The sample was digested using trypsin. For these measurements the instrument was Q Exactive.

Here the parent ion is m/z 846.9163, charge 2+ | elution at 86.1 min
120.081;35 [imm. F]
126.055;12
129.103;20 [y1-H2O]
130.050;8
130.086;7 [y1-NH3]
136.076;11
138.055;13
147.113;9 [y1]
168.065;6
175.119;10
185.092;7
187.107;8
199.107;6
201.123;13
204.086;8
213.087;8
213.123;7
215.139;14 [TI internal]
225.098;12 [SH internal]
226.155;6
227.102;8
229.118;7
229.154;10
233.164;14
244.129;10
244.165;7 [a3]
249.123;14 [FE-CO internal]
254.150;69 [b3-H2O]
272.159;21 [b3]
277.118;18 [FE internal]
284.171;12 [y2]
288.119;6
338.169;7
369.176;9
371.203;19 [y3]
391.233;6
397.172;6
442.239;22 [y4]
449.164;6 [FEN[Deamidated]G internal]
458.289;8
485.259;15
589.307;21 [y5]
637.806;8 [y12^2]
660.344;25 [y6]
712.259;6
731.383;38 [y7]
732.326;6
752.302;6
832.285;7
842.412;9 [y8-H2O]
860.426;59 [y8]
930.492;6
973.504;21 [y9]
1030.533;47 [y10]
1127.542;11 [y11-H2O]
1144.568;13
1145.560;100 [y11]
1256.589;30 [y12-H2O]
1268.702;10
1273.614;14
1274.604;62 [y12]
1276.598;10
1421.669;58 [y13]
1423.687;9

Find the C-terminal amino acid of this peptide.
The residue is lysine (K).

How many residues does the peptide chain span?
Its length is 16 residues.

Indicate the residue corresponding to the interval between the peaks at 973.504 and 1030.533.
Here the gap is 57.029, a match for glycine (G) with its residue mass of 57.021.

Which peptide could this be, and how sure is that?
GTIFEN[Deamidated]GIEAAFASHK
Certainty: 98%
Also possible: none in contention

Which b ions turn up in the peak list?
b3.

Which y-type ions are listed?
y1, y2, y3, y4, y5, y6, y7, y8, y9, y10, y11, y12 and y13.

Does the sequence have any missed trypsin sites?
None were missed.